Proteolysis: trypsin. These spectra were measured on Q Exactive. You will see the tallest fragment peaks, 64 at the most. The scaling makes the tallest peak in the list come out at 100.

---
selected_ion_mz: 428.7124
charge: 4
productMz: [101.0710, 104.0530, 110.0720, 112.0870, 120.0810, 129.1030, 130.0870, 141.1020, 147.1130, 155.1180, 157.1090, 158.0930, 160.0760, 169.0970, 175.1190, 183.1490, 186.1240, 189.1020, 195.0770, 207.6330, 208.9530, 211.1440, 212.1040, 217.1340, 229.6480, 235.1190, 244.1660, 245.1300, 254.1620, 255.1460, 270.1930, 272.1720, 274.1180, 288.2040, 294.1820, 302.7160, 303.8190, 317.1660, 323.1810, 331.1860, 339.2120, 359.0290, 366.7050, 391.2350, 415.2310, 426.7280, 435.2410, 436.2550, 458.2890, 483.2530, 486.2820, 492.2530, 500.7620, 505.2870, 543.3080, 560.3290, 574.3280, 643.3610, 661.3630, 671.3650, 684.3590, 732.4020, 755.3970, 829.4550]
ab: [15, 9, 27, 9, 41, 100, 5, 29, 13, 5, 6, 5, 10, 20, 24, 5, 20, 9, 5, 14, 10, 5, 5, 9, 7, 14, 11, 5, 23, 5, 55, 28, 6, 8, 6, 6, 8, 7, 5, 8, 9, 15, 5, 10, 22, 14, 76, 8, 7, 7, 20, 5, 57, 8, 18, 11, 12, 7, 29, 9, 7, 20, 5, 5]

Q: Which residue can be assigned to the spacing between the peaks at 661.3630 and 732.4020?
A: The gap equals 71.0390 and corresponds to alanine (A), which has a residue mass of 71.0371.

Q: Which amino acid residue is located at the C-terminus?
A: The residue is arginine (R).

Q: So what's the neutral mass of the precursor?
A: Subtract 1.00728 from the m/z and multiply the result by 4: 1710.820 Da.

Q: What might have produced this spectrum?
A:
#1 RLS[Phospho]FGQNPASSSKPR	firm

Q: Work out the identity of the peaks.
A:
| m/z | ion |
|---|---|
| 101.0710 | immonium Q |
| 112.0870 | immonium R-NH3 |
| 120.0810 | immonium F |
| 157.1090 | y1-H2O |
| 158.0930 | y1-NH3 |
| 175.1190 | y1 |
| 254.1620 | y2-H2O |
| 255.1460 | y2-NH3 |
| 270.1930 | b2 |
| 272.1720 | y2 |
| 331.1860 | y6^2+ |
| 339.2120 | b3-H3PO4 |
| 366.7050 | y7^2+ |
| 415.2310 | y8^2+ |
| 486.2820 | b4-H3PO4 |
| 543.3080 | b5-H3PO4 |
| 574.3280 | y5 |
| 661.3630 | y6 |
| 671.3650 | b6-H3PO4 |
| 732.4020 | y7 |
| 829.4550 | y8 |

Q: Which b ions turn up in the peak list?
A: b2.

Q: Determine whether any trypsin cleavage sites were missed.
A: n = 1; after R1.